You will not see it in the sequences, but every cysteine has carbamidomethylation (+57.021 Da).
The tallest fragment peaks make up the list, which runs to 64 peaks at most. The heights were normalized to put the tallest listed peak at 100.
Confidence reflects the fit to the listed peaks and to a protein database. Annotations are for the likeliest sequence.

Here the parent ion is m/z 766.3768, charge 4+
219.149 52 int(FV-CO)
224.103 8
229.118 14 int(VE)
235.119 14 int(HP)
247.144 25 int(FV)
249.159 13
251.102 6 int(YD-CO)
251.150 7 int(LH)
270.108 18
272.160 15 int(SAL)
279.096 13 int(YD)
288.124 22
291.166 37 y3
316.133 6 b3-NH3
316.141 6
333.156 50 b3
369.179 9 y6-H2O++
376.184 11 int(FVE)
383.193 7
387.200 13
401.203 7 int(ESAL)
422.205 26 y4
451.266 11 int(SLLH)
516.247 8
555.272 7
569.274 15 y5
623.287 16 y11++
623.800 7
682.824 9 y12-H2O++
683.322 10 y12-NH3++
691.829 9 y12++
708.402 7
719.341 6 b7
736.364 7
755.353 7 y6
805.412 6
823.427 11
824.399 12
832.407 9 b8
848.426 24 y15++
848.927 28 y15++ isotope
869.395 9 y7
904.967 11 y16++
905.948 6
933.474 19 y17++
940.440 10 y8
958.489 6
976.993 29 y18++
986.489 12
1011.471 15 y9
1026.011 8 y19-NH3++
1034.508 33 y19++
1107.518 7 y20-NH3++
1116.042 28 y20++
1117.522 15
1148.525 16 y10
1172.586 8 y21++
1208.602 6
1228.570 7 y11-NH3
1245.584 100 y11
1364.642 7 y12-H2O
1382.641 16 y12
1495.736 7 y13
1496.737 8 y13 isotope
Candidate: GQFVESALYDSGLSLLHPHAANWFMSGK (99%)
Modifications: none; Molecular formula: C140H204N36O40S; Precursor mass error: +0.8 ppm; Bonds covered: 19 of 27; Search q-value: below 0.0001; Protein's organism: Cupriavidus metallidurans; Order taken from the database: G1-F3, V4-A7, S14-L15, S26-K28

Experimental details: The biological source of the sample is Cupriavidus metallidurans CH34. Protease used: trypsin. Instrument: Orbitrap Exploris 480, HCD.